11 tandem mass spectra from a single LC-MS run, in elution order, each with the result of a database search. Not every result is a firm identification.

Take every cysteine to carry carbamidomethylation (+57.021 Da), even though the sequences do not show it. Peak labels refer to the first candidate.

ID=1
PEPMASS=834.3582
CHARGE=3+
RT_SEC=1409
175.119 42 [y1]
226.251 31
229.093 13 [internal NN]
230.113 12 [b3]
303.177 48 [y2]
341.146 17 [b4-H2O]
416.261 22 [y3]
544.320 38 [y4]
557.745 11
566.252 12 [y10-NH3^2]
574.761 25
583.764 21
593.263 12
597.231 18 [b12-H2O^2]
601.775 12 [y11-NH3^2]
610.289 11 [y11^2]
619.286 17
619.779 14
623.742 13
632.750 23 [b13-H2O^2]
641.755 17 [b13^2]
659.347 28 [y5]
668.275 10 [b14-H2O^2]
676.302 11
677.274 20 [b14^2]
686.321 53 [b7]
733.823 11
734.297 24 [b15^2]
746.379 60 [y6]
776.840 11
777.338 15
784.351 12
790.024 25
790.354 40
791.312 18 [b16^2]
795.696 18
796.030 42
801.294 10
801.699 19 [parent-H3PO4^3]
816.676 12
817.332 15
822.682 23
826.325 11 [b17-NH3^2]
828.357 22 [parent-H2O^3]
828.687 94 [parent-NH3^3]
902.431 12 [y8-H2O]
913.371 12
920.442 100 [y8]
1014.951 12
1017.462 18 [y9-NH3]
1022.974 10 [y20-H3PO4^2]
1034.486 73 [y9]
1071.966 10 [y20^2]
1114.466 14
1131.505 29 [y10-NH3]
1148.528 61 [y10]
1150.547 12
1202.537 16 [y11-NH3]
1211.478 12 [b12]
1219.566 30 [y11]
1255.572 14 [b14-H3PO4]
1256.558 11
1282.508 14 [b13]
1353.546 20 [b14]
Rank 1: AGTENGRPSS[Phospho]SSAANNSSSDQIQR - 35%; AGTENGRPS[Phospho]SSSAANNSSSDQIQR - 35%; AGTENGRPSSS[Phospho]SAANNSSSDQIQR - 25%

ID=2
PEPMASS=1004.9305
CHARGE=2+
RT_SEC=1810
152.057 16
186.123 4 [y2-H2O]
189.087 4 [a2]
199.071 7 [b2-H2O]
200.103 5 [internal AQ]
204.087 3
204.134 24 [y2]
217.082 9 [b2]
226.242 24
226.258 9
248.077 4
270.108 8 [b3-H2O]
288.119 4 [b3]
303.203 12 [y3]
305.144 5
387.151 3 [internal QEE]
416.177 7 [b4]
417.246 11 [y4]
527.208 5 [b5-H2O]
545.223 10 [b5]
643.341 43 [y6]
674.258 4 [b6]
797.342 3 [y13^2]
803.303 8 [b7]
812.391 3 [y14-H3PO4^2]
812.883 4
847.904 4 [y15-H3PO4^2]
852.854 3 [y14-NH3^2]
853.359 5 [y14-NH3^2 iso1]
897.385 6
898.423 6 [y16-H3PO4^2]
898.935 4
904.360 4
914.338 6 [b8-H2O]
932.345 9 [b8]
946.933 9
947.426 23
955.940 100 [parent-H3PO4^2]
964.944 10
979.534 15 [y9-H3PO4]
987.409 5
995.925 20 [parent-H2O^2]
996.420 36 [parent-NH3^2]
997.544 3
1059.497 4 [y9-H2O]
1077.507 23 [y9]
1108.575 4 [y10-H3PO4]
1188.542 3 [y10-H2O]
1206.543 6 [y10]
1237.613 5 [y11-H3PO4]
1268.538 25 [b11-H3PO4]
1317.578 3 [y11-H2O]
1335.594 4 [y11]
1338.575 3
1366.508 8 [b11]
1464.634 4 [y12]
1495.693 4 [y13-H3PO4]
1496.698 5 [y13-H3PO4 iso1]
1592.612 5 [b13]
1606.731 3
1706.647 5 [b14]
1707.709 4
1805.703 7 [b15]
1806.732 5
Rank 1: DTAQEEEEPRT[Phospho]PENVGK - 99%
Molecular formula: C78H126N23O37P; Mass error: +2.1 ppm; Intensity explained: 77%; Cleavages seen: 11 of 16; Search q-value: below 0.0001

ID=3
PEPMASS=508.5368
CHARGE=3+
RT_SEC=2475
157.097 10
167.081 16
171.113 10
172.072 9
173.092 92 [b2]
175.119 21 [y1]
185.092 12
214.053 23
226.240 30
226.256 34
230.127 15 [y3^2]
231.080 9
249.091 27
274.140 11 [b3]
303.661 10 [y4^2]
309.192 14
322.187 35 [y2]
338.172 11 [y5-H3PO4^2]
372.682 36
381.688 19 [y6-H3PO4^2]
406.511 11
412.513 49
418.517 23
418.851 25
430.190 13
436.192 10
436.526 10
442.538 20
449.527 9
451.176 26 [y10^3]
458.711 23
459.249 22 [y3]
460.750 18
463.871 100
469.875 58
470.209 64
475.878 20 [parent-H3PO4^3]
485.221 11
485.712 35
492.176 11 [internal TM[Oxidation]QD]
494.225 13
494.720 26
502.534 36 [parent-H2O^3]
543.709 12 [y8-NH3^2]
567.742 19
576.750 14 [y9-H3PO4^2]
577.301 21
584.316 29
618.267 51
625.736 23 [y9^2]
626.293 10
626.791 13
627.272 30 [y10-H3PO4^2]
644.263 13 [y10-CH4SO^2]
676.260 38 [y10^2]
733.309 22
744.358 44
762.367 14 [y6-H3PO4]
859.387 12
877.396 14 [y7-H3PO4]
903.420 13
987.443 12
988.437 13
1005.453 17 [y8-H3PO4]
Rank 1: TATM[Oxidation]QDSS[Phospho]FHFR - 85%; TATM[Oxidation]QDS[Phospho]SFHFR - 15%
Molecular formula: C61H91N18O24PS; Mass error: -1.7 ppm; Intensity explained: 33%; Cleavages seen: 6 of 11

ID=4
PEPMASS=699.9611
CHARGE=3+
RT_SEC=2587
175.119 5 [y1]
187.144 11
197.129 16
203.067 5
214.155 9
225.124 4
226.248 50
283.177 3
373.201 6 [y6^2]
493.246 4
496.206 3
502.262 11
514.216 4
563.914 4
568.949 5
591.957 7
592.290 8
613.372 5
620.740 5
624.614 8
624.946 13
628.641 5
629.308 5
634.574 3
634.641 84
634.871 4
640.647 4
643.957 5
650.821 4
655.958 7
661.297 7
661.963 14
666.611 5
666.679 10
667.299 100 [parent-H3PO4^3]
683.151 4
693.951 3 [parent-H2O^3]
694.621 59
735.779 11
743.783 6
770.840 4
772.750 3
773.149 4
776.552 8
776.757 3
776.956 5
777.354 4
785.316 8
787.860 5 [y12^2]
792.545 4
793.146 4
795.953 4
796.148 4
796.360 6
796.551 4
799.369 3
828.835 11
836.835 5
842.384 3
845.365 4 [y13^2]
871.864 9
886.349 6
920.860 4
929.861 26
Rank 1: AGS[Phospho]IDETRS[Phospho]FESTERPR - 55%; AGS[Phospho]IDET[Phospho]RSFESTERPR - 15%; AGS[Phospho]IDETRSFES[Phospho]TERPR - 10%; AGS[Phospho]IDETRSFEST[Phospho]ERPR - 5%

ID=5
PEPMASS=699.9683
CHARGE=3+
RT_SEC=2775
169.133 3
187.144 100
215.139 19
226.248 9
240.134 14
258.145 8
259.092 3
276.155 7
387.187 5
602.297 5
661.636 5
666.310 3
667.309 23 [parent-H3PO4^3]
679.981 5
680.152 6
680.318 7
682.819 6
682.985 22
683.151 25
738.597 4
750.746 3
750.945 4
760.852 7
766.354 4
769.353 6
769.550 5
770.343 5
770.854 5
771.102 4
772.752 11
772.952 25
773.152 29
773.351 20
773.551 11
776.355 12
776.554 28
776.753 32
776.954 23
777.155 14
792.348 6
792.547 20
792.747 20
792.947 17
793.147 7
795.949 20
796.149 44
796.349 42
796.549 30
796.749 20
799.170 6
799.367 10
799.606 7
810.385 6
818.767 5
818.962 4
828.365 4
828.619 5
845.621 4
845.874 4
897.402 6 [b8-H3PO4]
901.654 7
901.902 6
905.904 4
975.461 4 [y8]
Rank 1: S[Phospho]GSHRDFQQEEDVIQDK - 55%; anything else - 45%

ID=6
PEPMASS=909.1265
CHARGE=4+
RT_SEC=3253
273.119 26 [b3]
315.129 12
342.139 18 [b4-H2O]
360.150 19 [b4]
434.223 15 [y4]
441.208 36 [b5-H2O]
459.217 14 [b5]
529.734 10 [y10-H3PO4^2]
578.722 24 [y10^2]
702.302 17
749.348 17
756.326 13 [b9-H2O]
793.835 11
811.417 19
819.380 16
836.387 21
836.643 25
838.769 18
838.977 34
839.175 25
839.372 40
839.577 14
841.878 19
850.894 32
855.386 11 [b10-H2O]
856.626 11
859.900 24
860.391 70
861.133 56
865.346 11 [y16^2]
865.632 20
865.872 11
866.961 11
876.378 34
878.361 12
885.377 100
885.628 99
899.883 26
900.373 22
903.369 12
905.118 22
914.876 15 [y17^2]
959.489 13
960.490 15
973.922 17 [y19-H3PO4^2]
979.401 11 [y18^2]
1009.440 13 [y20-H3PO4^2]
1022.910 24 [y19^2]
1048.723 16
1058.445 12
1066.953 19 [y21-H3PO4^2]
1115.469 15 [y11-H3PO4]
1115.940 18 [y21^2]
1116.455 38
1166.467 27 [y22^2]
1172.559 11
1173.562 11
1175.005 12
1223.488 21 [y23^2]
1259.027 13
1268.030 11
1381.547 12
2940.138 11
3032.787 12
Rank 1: SNASVGNGSVEDANTDASEVSKDDAGPAS[Phospho]EEEKSEA - 80%; SNASVGNGSVEDANTDASEVSKDDAGPASEEEKS[Phospho]EA - 10%
Taxon: Arabidopsis thaliana

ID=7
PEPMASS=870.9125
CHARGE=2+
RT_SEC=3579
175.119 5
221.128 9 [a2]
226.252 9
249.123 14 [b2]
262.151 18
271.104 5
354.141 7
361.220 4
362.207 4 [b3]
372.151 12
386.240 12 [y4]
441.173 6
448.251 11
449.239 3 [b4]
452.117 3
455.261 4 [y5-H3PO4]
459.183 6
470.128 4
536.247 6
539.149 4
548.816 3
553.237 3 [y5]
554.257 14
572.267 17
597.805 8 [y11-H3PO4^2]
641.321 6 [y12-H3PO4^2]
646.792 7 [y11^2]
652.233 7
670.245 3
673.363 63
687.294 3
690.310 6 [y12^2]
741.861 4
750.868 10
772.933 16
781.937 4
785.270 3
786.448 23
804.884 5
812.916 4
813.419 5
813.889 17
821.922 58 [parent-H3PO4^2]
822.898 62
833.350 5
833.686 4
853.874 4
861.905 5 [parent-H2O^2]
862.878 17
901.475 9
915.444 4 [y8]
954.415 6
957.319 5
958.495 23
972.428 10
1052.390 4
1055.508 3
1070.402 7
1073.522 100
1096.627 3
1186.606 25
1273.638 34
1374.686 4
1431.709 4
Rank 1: TFISPLS[Phospho]PHKS[Phospho]PAAK - 90%
Molecular formula: C73H119N19O26P2; Mass error: +3.2 ppm; Intensity explained: 19%; Cleavages seen: 6 of 14; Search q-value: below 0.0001

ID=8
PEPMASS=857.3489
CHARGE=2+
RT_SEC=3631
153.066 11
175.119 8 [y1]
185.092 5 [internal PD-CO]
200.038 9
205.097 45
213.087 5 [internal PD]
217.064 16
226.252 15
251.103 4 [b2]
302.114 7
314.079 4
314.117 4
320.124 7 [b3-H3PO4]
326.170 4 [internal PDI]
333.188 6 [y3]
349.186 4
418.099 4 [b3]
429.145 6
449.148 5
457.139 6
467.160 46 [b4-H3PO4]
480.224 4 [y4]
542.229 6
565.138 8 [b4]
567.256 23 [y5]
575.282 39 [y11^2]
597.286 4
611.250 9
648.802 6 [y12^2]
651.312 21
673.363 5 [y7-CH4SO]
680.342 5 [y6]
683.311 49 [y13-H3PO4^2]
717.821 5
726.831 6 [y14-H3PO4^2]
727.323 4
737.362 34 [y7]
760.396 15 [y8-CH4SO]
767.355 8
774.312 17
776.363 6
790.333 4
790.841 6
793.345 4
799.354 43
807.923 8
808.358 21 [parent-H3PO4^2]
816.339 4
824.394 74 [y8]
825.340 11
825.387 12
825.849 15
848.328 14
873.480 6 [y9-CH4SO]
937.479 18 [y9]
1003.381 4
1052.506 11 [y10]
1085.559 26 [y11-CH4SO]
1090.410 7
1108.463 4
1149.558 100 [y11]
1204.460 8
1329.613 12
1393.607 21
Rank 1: YSS[Phospho]M[Oxidation]PDISGLSM[Oxidation]SAR - 99%
Molecular formula: C66H109N18O29PS2; Mass error: +2.7 ppm; Intensity explained: 58%; Cleavages seen: 12 of 14; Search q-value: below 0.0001

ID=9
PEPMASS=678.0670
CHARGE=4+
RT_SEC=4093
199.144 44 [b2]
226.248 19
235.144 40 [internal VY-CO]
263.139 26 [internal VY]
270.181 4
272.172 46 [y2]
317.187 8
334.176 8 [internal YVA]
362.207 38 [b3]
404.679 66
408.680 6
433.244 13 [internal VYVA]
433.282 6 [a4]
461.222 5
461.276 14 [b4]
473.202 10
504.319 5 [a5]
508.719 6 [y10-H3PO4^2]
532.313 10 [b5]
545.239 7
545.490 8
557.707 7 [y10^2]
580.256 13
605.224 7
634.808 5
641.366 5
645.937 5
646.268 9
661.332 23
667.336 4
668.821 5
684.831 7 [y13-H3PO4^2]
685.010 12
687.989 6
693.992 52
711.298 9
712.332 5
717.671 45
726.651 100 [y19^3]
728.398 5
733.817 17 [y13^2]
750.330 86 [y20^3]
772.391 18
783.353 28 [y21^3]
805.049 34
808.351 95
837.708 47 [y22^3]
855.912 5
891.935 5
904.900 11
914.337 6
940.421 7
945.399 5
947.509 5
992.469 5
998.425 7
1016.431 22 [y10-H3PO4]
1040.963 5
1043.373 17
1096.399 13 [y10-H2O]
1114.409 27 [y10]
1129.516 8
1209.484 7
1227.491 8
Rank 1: VVYVAPPRPPS[Phospho]PVREGSEEGSS[Phospho]PR - 65%; VVYVAPPRPPS[Phospho]PVREGSEEGS[Phospho]SPR - 15%; VVYVAPPRPPS[Phospho]PVREGS[Phospho]EEGSSPR - 5%
Taxon: Arabidopsis thaliana

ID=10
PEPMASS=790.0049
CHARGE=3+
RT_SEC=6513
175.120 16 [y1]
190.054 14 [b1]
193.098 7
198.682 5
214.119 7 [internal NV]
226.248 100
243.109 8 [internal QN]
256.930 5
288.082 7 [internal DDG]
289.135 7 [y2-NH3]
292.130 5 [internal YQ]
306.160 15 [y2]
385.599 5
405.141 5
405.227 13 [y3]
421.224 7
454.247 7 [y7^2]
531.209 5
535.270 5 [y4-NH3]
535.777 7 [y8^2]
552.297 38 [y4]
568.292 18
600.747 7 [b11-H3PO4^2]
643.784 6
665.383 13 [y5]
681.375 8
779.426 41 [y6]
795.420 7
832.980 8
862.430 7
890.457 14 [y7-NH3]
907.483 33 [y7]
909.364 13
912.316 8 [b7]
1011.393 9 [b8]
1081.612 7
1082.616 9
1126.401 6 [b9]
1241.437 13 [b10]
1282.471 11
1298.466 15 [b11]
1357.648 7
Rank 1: [Acetyl]-M[Oxidation]ES[Phospho]PKSNVDDGYQNIFVMR - 85%; [Acetyl]-M[Oxidation]ESPKS[Phospho]NVDDGYQNIFVMR - 15%
Molecular formula: C97H151N26O37PS2; Mass error: +0.7 ppm; Intensity explained: 56%; Cleavages seen: 13 of 18; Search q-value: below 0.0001

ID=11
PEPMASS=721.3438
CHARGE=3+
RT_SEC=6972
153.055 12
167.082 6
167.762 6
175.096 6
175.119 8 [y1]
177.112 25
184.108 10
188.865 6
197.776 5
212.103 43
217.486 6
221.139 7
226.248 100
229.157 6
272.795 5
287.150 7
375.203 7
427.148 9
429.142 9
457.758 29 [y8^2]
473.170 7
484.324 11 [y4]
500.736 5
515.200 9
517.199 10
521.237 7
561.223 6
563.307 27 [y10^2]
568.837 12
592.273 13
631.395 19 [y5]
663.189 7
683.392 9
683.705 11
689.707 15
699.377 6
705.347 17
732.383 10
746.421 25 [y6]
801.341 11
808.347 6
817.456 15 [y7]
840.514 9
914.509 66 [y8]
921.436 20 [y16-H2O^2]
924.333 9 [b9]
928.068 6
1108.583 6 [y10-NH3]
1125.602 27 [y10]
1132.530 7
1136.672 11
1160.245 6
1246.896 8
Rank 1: ASSGPDLS[Phospho]EIPNPADFPVIR - 45%; AS[Phospho]SGPDLSEIPNPADFPVIR - 20%; ASS[Phospho]GPDLSEIPNPADFPVIR - 20%

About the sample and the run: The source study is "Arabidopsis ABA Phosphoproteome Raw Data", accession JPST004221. Sampled organism(s): Arabidopsis thaliana. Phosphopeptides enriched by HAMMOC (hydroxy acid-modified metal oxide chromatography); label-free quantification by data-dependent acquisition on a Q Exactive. Proteins were subjected to digestion with trypsin. Setup: Q Exactive, HCD.